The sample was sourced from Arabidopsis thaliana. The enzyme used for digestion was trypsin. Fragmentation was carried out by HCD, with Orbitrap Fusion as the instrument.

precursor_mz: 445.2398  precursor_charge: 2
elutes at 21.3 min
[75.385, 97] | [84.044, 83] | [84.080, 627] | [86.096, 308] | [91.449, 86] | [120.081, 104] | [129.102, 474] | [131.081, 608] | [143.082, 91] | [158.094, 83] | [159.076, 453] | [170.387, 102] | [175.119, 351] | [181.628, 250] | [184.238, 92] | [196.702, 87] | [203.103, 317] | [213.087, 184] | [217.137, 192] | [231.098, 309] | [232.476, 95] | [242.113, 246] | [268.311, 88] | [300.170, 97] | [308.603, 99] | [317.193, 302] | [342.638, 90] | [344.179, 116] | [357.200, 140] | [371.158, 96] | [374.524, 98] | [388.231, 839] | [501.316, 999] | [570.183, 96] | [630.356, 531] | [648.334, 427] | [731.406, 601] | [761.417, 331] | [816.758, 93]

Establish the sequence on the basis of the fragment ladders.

For precursor m/z 445.2398 and charge 2+: neutral mass 888.465 Da.

y ions in order from the C-terminus, measured from water plus a proton (19.018):
y1 175.119: +156.101 = R
y3 317.193: +142.074 = a mass that would fit A + A
y4 388.231: +71.038 = A
y5 501.316: +113.085 = L/I
y6 630.356: +129.040 = E
y7 731.406: +101.050 = T
Final y -> MH+: 158.07 = possibly A + S, or G + T

Result: <gap 158.07>TELA<gap 142.074>R, incomplete where a mass is shown. L stands for leucine or isoleucine, which have the same mass.

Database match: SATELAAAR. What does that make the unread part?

SA weighs 158.069, for the gap of 158.07.
AA weighs 142.074, for the gap of 142.074.
Total: 888.466 Da calculated, 888.465 Da from the precursor.

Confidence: 99%
Annotation:
mz,ion
175.119,y1
317.193,y3
388.231,y4
501.316,y5
630.356,y6
731.406,y7
159.076,b2
158.094,y1-NH3
300.170,y3-NH3
357.200,y7-H2O 2+
242.113,b3-H2O
371.158,b4-H2O
131.081,a2
143.082,internal AA
203.103,internal TE-CO
213.087,internal TE-H2O
231.098,internal TE
344.179,internal TEL
84.044,immonium E-H2O
86.096,immonium L/I